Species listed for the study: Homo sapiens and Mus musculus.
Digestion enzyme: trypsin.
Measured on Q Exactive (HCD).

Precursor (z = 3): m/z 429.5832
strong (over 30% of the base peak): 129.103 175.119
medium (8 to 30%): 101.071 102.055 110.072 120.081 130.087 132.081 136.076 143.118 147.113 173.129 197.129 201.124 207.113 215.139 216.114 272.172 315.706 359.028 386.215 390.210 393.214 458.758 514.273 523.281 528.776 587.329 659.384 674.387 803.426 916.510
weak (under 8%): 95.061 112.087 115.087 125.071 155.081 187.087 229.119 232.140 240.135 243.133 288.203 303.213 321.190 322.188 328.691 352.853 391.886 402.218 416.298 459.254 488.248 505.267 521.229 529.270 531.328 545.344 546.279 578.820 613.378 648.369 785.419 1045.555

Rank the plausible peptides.
IKELEEELKR
Estimated probability: 99%
Next best: none close

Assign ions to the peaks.
175.119 → y1
587.329 → y9++
102.055 → imm E
514.273 → y8-H2O++
803.426 → y6
674.387 → y5
393.214 → y6-H2O++
523.281 → y8++
458.758 → y7++
916.510 → y7
416.298 → y3
545.344 → y4
391.886 → y9+++
303.213 → y2
112.087 → imm R-NH3
1045.555 → y8
578.820 → y9-NH3++
402.218 → y6++
328.691 → y5-H2O++
785.419 → y6-H2O